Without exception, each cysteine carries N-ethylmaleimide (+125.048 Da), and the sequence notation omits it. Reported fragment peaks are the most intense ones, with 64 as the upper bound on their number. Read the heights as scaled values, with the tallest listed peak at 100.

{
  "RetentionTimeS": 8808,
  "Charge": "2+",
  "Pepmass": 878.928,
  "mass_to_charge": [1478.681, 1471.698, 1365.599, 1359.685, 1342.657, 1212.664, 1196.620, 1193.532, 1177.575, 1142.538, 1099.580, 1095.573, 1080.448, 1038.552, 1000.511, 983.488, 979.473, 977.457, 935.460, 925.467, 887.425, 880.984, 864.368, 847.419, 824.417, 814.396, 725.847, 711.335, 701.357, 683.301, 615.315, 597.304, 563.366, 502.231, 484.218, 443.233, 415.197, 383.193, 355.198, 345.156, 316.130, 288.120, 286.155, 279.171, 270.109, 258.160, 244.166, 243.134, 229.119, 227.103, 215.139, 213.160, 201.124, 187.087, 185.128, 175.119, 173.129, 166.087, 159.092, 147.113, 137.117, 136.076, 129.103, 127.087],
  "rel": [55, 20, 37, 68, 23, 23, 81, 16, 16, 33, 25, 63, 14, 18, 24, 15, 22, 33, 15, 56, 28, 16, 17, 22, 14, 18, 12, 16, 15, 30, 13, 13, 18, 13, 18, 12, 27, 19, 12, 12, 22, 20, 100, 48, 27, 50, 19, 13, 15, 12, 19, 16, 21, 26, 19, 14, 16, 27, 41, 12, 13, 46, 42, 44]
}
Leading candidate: VWESLYDDNKDLLF, very strong
Modifications: none | Molecular formula: C82H117N17O26 | Theoretical neutral mass: 1755.8356 Da | Explained intensity: 38% | Bonds covered: 8 of 13 | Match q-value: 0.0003 | Precursor neutral mass: 1755.841 Da | Order not fixed by the main ion series: V1-W2, D7-D11
Ions assigned: y1 (166.087), y2 (279.171), y8 (979.473), y9 (1142.538), y11 (1342.657), y12 (1471.698), b2 (286.155), b3 (415.197), b4 (502.231), b5 (615.315), b11 (1365.599), b11++ (683.301), b12 (1478.681), y7-NH3 (847.419), b4-H2O (484.218), b5-H2O (597.304), a2 (258.160), Y immonium (136.076), W immonium (159.092)

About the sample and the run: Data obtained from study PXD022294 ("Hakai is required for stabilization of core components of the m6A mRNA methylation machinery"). organism=Drosophila melanogaster. The sample: strain: S2R+; material: cells; silac mix: Hakai knockdown (heavy) vs lacZ control knockdown (light), forward. Enzyme: trypsin. Which instrument and fragmentation? Q Exactive Plus and HCD.